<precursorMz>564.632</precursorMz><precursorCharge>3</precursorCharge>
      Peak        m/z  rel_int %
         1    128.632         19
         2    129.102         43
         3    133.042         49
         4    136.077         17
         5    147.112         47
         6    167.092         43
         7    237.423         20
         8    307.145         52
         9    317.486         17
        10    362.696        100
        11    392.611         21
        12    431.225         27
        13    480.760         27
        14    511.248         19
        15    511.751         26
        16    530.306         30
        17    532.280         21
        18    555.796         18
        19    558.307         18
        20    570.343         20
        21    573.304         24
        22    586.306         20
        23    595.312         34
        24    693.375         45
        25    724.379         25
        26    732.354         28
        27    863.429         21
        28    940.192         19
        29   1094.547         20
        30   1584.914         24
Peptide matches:
- RPYIH(cam)HVQTPVC(cam)K | strong
PTMs: carbamidomethylation on H5 and carbamidomethylation on C12 | Chemical formula: C75H118N24O19S | Calculated mass: 1690.8726 Da | Intensity explained: 58% | Backbone bonds with an ion: 7 of 12 | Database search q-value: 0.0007 | Protein match: Vitellogenin-6 (vit-6, P18948) | Species: Caenorhabditis elegans
What each peak is:
362.696: b5^2
307.145: y2
133.042: immonium C(cam)
147.112: y1
693.375: b11^2
129.102: y1-H2O
595.312: b9^2
530.306: b4
431.225: b6^2
480.760: b7^2
724.379: b5
586.306: y5-H2O
136.077: immonium Y

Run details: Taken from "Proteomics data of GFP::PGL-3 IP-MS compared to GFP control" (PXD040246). This one is from Caenorhabditis elegans. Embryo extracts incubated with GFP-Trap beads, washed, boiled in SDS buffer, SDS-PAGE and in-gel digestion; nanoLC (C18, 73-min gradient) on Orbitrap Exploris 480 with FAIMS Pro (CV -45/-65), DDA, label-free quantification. Sample conditions: material: embryos; treatment: heat stress (26 °C); extract: GFP-Trap immunoprecipitation. Proteins were digested with trypsin. Tandem mass spectra were obtained on Orbitrap Exploris 480 by means of HCD fragmentation.